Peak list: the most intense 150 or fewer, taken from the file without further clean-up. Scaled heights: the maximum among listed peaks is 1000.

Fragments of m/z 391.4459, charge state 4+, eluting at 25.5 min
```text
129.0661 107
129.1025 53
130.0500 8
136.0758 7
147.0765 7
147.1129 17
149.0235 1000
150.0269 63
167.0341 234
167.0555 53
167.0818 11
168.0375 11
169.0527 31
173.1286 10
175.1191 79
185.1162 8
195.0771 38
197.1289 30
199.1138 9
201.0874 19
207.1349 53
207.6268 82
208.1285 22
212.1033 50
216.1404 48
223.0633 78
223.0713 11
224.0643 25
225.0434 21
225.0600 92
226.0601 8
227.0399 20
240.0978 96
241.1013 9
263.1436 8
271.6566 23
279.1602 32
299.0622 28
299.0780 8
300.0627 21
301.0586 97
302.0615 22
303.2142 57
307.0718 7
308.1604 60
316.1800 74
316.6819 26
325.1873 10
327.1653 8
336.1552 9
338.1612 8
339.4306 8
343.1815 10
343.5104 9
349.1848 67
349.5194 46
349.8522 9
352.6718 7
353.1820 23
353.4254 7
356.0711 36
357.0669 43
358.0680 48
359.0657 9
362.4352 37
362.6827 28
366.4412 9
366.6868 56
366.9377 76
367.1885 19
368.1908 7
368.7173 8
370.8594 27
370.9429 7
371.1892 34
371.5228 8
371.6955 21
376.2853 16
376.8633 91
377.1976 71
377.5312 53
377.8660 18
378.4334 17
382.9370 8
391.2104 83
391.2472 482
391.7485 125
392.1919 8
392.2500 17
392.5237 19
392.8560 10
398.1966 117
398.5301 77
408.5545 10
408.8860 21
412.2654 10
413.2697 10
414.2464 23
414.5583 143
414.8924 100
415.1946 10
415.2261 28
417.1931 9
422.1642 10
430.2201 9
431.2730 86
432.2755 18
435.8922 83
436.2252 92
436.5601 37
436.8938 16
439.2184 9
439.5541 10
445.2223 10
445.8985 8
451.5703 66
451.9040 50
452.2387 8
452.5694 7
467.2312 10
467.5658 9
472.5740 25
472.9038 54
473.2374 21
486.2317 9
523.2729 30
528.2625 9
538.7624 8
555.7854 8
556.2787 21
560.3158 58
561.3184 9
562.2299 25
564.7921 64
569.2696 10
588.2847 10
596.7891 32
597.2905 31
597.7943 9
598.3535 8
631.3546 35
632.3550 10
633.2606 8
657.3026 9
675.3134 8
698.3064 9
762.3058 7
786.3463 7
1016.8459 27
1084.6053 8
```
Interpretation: EQLM(+15.99)REEAEQKR
Estimated probability: 0.99
PTMs: oxidation on M4
Elemental formula: C62H107N21O24S
Calculated monoisotopic mass: 1561.7519 Da
Backbone bonds with an ion: 9 of 11
From protein: Caprin-1 (CAPRIN1, Q14444)
Protein positions: 134-145
Species: Homo sapiens
Observed mass: 1561.754 Da
Explained peaks: 175.12 is y1, 303.21 is y2, 431.27 is y3, 216.14 is y3++, 560.32 is y4, 631.35 is y5, 316.18 is y5++, 445.22 is y7++, 523.27 is y8++, 349.18 is y8+++, 596.79 is y9++, 398.20 is y9+++, 435.89 is y10+++, 371.19 is b3, 414.25 is y3-NH3, 207.63 is y3-NH3++, 271.66 is y4-H2O++, 371.70 is y6-H2O++, 564.79 is y9-CH4SO++, 240.10 is b2-H2O, 353.18 is b3-H2O, 657.30 is b5-NH3, 786.35 is b6-NH3, 415.19 is internal REE, 486.23 is internal REEA, 562.23 is internal M(+15.99)REE, 208.13 is y3-NH3++ isotope, 241.10 is b2-H2O isotope, 316.68 is y5++ isotope, 349.52 is y8+++ isotope, 349.85 is y8+++ 2nd isotope, 398.53 is y9+++ isotope, 432.28 is y3 isotope, 436.23 is y10+++ isotope, 436.56 is y10+++ 2nd isotope, 436.89 is y10+++ 3rd isotope, 561.32 is y4 isotope, 597.29 is y9++ isotope, 597.79 is y9++ 2nd isotope, 632.36 is y5 isotope

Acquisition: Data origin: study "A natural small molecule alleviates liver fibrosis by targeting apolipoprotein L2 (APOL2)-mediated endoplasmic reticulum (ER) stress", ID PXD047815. The sample material stems from Homo sapiens. Experimental condition: strain: LX-2; material: cell lysate; treatment: TGF-β1. The protease here was trypsin. Fragmentation was carried out by HCD, with Q Exactive as the instrument.